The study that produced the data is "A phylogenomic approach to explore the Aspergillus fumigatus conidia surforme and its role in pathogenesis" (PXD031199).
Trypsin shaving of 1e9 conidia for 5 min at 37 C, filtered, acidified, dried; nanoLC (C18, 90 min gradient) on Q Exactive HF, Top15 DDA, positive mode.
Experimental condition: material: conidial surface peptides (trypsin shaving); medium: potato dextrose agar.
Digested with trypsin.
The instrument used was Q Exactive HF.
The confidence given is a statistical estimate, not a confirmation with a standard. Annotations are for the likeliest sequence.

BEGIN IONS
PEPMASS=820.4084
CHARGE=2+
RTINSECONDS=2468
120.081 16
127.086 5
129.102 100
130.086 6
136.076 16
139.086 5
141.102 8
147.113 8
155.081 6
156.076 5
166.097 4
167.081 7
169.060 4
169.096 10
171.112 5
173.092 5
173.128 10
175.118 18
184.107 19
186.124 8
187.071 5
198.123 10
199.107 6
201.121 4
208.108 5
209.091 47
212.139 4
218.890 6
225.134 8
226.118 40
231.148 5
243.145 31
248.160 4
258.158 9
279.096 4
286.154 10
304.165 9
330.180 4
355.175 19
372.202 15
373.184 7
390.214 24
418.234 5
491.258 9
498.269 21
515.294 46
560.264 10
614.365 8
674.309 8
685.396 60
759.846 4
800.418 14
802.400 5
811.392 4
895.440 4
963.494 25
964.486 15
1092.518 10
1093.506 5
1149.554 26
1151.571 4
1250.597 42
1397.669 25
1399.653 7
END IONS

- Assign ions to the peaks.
  immonium F (120.081), immonium Y (136.076), int. PA-CO (141.102), int. AT-H2O (155.081), int. GE-H2O (169.060), int. PA (169.096), int. AV (171.112), int. AT (173.092), y1 (175.118), int. GE (187.071), b2-H2O (225.134), b2-NH3 (226.118), b2 (243.145), int. YD (279.096), y3-NH3 (330.180), b3-H2O (372.202), b3-NH3 (373.184), b3 (390.214), y4 (418.234), b4 (491.258), y5-NH3 (498.269), y5 (515.294), y6 (614.365), y7 (685.396), y8 (800.418), p-H2O++ (811.392), y9 (963.494), y10 (1092.518), y11 (1149.554), y12 (1250.597), y13 (1397.669)

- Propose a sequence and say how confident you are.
  NKFTGEYDAVPATAR, probability 99%

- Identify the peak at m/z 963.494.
  m/z: 963.494 | Ion: y9 | Description: the last 9 residues (YDAVPATAR), charge 1+

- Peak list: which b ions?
  b2, b3 and b4.

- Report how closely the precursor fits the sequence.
  Compared with the calculated m/z (820.4074), the error amounts to +1.3 ppm.

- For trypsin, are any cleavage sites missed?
  1; cleavage was missed after K2.